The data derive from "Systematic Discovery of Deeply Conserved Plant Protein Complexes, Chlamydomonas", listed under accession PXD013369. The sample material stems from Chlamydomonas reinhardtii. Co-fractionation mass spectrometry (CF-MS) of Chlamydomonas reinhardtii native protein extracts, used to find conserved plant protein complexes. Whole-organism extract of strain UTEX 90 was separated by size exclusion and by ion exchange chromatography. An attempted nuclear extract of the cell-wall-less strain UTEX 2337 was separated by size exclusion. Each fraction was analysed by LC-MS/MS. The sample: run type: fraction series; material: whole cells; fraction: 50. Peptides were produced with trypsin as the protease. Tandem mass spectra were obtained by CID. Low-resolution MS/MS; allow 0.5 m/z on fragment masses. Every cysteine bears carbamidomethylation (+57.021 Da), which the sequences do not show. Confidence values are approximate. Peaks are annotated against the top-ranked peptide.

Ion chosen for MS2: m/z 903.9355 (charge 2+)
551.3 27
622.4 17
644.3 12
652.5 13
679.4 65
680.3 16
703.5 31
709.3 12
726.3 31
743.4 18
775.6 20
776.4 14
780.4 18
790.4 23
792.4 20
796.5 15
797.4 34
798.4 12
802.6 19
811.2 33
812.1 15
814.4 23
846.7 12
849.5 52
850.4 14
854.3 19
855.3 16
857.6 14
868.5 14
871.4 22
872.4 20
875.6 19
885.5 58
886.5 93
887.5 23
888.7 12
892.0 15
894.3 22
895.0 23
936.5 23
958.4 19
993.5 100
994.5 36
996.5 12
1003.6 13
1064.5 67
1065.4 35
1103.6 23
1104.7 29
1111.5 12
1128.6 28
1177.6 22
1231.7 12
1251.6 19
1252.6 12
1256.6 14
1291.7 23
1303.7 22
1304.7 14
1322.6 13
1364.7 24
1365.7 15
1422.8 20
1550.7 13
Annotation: [(551.3, "y4"), (622.4, "y5"), (679.4, "y6"), (680.3, "y6 13C"), (726.3, "b7-NH3"), (743.4, "b7"), (792.4, "y7"), (796.5, "b8-H2O"), (797.4, "b8-NH3"), (798.4, "b8-NH3 13C"), (814.4, "b8"), (849.5, "y8"), (850.4, "y8 13C"), (854.3, "b9-NH3"), (871.4, "b9"), (895.0, "precursor-H2O++"), (936.5, "y9"), (958.4, "b10"), (993.5, "y10"), (994.5, "y10 13C"), (1064.5, "y11"), (1065.4, "y11 13C"), (1111.5, "b12-NH3"), (1128.6, "b12"), (1177.6, "y12"), (1256.6, "b14"), (1291.7, "y13"), (1422.8, "y14"), (1550.7, "y15")]
Candidate peptides:
1. NAAQMNLAGSGLGAFNDR [very strong, 99%]
Calculated mass: 1805.8479 Da; Error: +4.7 ppm; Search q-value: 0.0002; Measured neutral mass: 1805.856 Da; Order not shown by the fragments: N1-A3, F15-R18